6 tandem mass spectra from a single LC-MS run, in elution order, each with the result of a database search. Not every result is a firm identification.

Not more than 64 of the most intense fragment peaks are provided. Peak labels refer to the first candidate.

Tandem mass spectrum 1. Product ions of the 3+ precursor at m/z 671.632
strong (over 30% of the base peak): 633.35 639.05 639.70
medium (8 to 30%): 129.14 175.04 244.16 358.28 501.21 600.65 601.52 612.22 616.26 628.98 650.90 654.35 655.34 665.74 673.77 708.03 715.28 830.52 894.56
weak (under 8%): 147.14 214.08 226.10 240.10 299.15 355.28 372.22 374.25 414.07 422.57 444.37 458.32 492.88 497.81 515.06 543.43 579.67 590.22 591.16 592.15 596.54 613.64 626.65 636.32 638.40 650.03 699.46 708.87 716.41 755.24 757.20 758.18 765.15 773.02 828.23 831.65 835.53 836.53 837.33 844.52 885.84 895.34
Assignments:
- y1, 147.14
- y2, 244.16
- y3, 372.22
- y4, 501.21
- y5, 616.26
- y7, 830.52
- b10^2+, 592.15
- y2-18, 226.10
- b9-98^2+, 492.88
- b10-98^2+, 543.43
- b13-98^2+, 708.03
- b15-98^2+, 836.53
- a1 or y1-18, 129.14
- b6^2+ or y6^2+, 358.28
- b11-98^2+ or y11-98^2+, 600.65
- b6 or y6, 715.28
- parent-98^3+, 639.05
- parent-18^3+, 665.74
- y7 isotope, 831.65
Assignment: REGKEDEAS[+79.9663]TDVDEKPK
Match probability: 0.90
Other contenders: REGKEDEAST[+79.9663]DVDEKPK (prob. 0.05)
These differ only in where the modification sits.
Calculated mass: 2011.8736 Da | Species: Mus musculus

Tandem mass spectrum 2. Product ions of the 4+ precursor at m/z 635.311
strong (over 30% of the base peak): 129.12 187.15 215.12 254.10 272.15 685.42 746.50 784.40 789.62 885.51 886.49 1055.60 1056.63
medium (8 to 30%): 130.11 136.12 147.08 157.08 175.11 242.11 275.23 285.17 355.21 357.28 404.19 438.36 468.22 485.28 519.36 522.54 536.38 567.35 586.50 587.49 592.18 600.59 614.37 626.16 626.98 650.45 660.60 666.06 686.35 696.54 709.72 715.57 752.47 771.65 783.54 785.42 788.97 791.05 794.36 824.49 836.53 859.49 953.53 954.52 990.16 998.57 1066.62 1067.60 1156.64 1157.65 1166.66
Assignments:
- y1, 147.08
- y2, 275.23
- y3, 438.36
- y4, 567.35
- y5, 696.54
- y6, 824.49
- y7, 953.53
- y8, 1066.62
- y12^2+, 791.05
- y13^2+, 859.49
- y15^2+, 990.16
- y15^3+, 660.60
- y16^3+, 709.72
- b1, 157.08
- b2, 285.17
- b12-18^2+, 784.40
- a1 or y1-18, 129.12
- Y immonium, 136.12
- y7 isotope, 954.52
- y8 isotope, 1067.60
Assignment: [+43.0058]-LQQFFNHHMFVLEQEEYKK
Match probability: 0.80

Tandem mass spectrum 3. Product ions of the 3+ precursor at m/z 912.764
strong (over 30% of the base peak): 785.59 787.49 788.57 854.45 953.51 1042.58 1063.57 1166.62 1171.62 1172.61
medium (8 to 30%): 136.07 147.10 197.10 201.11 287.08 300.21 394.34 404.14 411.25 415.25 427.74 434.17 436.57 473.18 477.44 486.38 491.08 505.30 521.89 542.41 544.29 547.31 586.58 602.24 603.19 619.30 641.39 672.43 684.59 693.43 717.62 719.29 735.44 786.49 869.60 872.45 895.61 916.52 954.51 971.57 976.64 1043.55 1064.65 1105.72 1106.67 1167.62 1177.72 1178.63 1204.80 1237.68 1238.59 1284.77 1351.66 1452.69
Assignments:
- y1, 147.10
- y4, 505.30
- y5, 619.30
- y7, 787.49
- y7^2+, 394.34
- y8, 916.52
- y9, 1063.57
- y10, 1166.62
- y11, 1237.68
- y12, 1351.66
- y13, 1452.69
- y18^2+, 976.64
- b3, 415.25
- b4, 544.29
- b7, 872.45
- b8, 971.57
- b8^2+, 486.38
- b9, 1042.58
- b9^2+, 521.89
- b10, 1171.62
- b10^2+, 586.58
- b11, 1284.77
- b12^2+, 693.43
- b7-18, 854.45
- b8-18, 953.51
- b12-18^2+, 684.59
- b5 or y6-18, 672.43
- b6 or b14^2+, 785.59
- Y immonium, 136.07
- y7 isotope, 788.57
- b9 isotope, 1043.55
- y9 isotope, 1064.65
- y10 isotope, 1167.62
- b10 isotope, 1172.61
- y11 isotope, 1238.59
Assignment: [+43.0058]-AYHEQLSVAEITNACFEPANQMVK
Match probability: 0.75

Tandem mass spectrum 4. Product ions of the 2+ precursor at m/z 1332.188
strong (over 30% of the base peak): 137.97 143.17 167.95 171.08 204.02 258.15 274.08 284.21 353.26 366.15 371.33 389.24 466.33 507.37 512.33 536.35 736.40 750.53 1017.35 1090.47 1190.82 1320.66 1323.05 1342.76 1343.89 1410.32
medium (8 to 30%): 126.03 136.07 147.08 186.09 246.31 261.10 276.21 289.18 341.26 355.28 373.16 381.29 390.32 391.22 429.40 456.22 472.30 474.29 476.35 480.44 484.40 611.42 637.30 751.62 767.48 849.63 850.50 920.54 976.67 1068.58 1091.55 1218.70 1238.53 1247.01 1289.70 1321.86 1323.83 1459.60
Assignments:
- y1, 147.08
- y2, 276.21
- y3, 389.24
- y4, 536.35
- y5, 637.30
- y6, 750.53
- y12, 1320.66
- y19^2+, 1090.47
- b2, 171.08
- b3, 284.21
- b4, 371.33
- b5, 484.40
- b12, 1342.76
- y2-18, 258.15
- b4-18, 353.26
- b5-18, 466.33
- a2, 143.17
- parent-18^2+, 1323.05
- y6 isotope, 751.62
- b12 isotope, 1343.89
Assignment: GIISILDEECLRPGEATDLTFLEK with an M+1 precursor
Match probability: 0.90
Calculated mass: 2661.3571 Da | Species: Mus musculus

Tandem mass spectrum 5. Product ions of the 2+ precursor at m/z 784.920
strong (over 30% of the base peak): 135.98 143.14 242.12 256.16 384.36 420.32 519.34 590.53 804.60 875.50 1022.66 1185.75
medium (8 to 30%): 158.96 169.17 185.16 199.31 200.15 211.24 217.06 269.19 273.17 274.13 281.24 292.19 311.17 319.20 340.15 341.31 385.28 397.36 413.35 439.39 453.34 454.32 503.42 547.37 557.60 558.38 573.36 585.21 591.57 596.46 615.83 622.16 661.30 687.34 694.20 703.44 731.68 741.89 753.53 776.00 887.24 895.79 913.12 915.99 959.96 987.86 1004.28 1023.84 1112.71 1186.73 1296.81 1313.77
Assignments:
- y3, 319.20
- y4, 420.32
- y5, 519.34
- y6, 590.53
- y7, 703.44
- y8, 804.60
- y9, 875.50
- y10, 1022.66
- y11, 1185.75
- y12, 1313.77
- b1, 143.14
- b2, 256.16
- b3, 384.36
- b4, 547.37
- y6-17, 573.36
- parent-18^2+, 776.00
- Y immonium, 135.98
- y6 isotope, 591.57
- y10 isotope, 1023.84
- y11 isotope, 1186.73
Assignment: [+43.0058]-VIQYFATIAVTGDK
Match probability: 0.85
Calculated mass: 1567.8246 Da

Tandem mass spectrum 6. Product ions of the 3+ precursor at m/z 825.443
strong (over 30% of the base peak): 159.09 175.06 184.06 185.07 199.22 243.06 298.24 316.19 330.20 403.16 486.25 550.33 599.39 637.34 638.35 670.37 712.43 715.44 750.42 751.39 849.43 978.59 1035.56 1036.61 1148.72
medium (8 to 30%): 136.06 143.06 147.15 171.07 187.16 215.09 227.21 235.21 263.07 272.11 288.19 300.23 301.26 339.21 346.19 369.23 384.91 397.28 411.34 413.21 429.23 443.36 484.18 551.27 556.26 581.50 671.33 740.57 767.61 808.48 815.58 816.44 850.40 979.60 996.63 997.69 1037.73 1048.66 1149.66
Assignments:
- y1, 175.06
- y3, 346.19
- y4, 403.16
- y5, 550.33
- y6, 637.34
- y7, 750.42
- y8, 849.43
- y9, 978.59
- y10, 1035.56
- y11, 1148.72
- b2, 171.07
- b4, 486.25
- b5, 599.39
- b5^2+, 300.23
- b6, 712.43
- b9, 996.63
- y2-17, 272.11
- b3-18, 339.21
- a2, 143.06
- W immonium, 159.09
- y6 isotope, 638.35
- y7 isotope, 751.39
- y8 isotope, 850.40
- b9 isotope, 997.69
- y10 isotope, 1036.61
- y11 isotope, 1149.66
Assignment: AVWEILGNLSEILGEVLSFGGNR with an M+1 precursor
Match probability: 0.99
Calculated mass: 2472.3013 Da | Species: Mus musculus

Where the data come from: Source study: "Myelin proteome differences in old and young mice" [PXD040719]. Sample species: Mus musculus. Sample details: strain: C57BL/6J; material: sciatic nerve myelin fraction (pooled nerves); extract: myelin isolated by sucrose gradient ultracentrifugation. Protease for the digest: trypsin. MS2 spectra: HCD, acquired on Orbitrap Fusion Lumos. The fragment scans are low resolution (about ±0.5 m/z).